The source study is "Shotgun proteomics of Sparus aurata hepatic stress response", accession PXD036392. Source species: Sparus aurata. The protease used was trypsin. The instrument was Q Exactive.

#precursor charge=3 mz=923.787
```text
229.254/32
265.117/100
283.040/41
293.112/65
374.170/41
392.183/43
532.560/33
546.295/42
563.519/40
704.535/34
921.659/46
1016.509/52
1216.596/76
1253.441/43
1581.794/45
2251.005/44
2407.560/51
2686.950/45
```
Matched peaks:
546.295: y5
1016.509: y10
1216.596: y12 +AE
293.112: b2 +EY
392.183: b3 +V
374.170: b3-H2O
265.117: a2
Likeliest peptide: EYVAGLQEGLQHEVAEGGENLSVGQR
Certainty: low, 60%
Precursor neutral mass: 2768.339 Da